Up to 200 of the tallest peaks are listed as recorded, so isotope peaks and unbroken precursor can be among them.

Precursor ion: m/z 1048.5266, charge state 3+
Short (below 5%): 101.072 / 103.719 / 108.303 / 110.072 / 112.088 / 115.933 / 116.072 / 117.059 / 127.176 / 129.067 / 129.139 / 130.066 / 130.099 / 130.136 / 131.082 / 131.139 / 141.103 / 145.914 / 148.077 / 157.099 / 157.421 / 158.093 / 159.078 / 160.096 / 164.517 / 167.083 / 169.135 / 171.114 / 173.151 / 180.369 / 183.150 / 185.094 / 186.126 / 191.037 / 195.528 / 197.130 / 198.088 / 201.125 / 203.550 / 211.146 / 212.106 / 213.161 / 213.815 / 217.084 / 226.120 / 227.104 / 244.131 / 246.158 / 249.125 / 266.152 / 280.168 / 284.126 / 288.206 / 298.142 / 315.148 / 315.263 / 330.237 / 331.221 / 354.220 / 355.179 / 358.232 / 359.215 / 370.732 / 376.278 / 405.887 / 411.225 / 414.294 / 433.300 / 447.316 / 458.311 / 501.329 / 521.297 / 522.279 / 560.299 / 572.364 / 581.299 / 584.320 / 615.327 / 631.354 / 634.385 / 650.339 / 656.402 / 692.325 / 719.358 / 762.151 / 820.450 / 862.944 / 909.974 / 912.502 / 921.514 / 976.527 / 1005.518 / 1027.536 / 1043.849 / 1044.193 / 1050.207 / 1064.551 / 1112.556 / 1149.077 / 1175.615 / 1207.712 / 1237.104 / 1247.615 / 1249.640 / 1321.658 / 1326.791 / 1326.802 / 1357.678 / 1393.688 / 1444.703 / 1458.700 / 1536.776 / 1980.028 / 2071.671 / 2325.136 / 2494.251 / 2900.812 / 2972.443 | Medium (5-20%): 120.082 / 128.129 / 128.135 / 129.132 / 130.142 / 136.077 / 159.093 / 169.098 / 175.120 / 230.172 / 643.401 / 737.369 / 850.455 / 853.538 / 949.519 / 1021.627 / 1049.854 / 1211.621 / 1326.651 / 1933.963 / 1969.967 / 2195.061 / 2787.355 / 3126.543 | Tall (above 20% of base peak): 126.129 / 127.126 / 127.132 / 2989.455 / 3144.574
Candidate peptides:
* [+229.1629]-QYQSLVPEGSIDRDDVYEFLGAWAR (confidence 0.90)
PTMs: a TMT 6/10/11-plex tag on the N-terminus | Elemental formula: C139[13C]4H212N35[15N]O44 | Share of listed intensity explained: 35% | Taxon: Cupriavidus necator | Neutral mass: 3142.558 Da | Residues the ladder does not order: Q3-E8, G9-D14, Y17-E18, F19-L20, G21-W23
Ion assignments:
- immonium Q, 101.072
- immonium R-NH3, 112.088
- immonium F, 120.082
- reporter, 126.129
- reporter, 127.126
- reporter, 127.132
- reporter, 128.129
- reporter, 128.135
- reporter, 129.132
- reporter, 129.139
- reporter, 130.136
- reporter, 130.142
- reporter, 131.139
- immonium Y, 136.077
- y1-NH3, 158.093
- immonium W, 159.093
- immonium W M+1, 160.096
- y1, 175.120
- intact tag, 230.172
- y2, 246.158
- internal PEG, 284.126
- internal GAW, 315.148
- a1, 330.237
- b1, 358.232
- b2, 521.297
- y5, 560.299
- b3-H2O, 631.354
- b4-NH3, 719.358
- y7, 820.450
- y9, 1112.556
- y10, 1211.621
- y11, 1326.651
- y24++, 1393.688
- y17, 1969.967

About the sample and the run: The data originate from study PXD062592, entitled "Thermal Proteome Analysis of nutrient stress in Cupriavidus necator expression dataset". Derived from Cupriavidus necator H16. Recorded for this sample: strain: H16; material: cells. Protein digestion was performed with trypsin. MS/MS acquired on Q Exactive. Fragment peaks have been charge-reduced to 1+ wherever their charge could be determined.